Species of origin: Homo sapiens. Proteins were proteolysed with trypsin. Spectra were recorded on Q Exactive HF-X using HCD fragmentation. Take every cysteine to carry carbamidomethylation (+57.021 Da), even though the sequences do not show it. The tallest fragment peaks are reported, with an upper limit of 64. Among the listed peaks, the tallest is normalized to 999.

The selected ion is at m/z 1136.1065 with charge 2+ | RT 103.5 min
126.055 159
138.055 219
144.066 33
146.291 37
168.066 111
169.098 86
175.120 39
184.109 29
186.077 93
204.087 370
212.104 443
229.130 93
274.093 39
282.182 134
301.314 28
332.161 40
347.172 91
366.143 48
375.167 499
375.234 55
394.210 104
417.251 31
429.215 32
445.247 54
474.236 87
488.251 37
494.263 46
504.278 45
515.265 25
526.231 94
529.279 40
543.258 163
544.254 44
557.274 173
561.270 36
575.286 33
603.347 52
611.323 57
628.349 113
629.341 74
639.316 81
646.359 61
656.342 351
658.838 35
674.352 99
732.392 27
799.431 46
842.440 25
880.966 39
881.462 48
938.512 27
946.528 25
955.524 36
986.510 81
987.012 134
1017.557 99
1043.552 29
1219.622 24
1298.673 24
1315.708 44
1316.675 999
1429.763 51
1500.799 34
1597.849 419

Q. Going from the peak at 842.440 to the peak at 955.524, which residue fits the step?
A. Peak-to-peak difference 113.084; matches leucine or isoleucine (L/I), residue mass 113.084.

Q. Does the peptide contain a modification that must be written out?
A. Yes; deamidation on Q18.

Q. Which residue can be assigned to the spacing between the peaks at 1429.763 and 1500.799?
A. The gap amounts to 71.036; the matching residue is alanine (A) at residue mass 71.037.

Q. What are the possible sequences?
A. VSLPNYPAIPSDATLEVQ(deam)SLR
Assignment confidence: 99%
Also possible: none in contention

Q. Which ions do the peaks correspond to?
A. y1 = 175.120; y3 = 375.234; y4 = 504.278; y5 = 603.347; y6 = 732.392; y8 = 946.528; y9 = 1017.557; y11 = 1219.622; y12 = 1316.675; y12^2 = 658.838; y13 = 1429.763; y14 = 1500.799; y15 = 1597.849; y15^2 = 799.431; y16^2 = 880.966; y18^2 = 986.510; b6 = 674.352; b8 = 842.440; b9 = 955.524; y12-H2O = 1298.673; b2-H2O = 169.098; b3-H2O = 282.182; b5-NH3 = 494.263; b6-H2O = 656.342; b9-NH3 = 938.512; a6 = 646.359; int(PN-CO) = 184.109; int(PN) = 212.104; int(YPA) = 332.161; int(PNY) = 375.167; int(YPAI) = 445.247; int(LPNY) = 488.251; int(PNYPA) = 543.258; y16^2 iso1 = 881.462; y18^2 iso1 = 987.012

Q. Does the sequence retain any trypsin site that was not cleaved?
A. No.

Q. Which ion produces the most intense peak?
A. The peak at m/z 1316.675 is the ion y12, which here means the last 12 residues (PSDATLEVQSLR), charge 1+.

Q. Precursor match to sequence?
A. Theoretical m/z 1136.0970; mass error +8.4 ppm.